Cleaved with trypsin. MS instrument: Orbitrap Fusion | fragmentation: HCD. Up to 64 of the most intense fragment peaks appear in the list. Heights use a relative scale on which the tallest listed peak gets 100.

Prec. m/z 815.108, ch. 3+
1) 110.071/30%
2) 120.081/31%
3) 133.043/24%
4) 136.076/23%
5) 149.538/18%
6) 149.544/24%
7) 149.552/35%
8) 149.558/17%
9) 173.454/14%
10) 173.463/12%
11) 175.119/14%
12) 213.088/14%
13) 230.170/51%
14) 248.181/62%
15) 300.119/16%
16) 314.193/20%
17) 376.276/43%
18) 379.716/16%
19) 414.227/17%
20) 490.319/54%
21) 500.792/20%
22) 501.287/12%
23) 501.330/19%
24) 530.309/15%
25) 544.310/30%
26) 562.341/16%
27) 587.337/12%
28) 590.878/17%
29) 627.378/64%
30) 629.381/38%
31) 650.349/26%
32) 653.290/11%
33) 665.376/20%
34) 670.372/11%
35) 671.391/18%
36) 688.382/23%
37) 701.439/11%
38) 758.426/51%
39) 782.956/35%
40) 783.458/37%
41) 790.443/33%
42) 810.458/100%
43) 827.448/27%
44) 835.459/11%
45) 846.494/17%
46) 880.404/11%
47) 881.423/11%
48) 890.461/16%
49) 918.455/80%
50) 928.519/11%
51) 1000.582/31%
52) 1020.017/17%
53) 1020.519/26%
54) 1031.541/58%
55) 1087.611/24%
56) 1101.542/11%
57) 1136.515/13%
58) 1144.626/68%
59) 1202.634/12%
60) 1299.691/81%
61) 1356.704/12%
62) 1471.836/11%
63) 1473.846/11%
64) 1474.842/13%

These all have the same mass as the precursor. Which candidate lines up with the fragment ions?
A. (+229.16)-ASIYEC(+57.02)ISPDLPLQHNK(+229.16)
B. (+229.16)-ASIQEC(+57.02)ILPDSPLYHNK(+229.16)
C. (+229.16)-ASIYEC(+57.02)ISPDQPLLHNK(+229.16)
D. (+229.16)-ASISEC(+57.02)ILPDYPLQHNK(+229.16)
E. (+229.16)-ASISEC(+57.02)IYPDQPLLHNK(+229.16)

(+229.16)-ASIQEC(+57.02)ILPDSPLYHNK(+229.16), choice B. Series b and y, matched ions: 6 for A, 18 for B, 6 for C, 5 for D and 5 for E.

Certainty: 0.99
Annotated peaks: 376.28 is y1, 490.32 is y2, 627.38 is y3, 314.19 is y3²⁺, 790.44 is y4, 1000.58 is y6, 500.79 is y6²⁺, 1087.61 is y7, 544.31 is y7²⁺, 1202.63 is y8, 1299.69 is y9, 650.35 is y9²⁺, 629.38 is b4, 758.43 is b5, 918.46 is b6, 1031.54 is b7, 1144.63 is b8, 1356.70 is b10, 890.46 is a6, 213.09 is internal PD, 300.12 is internal PDS, 110.07 is imm H, 133.04 is imm C(cam), 136.08 is imm Y, 230.17 is cleaved tag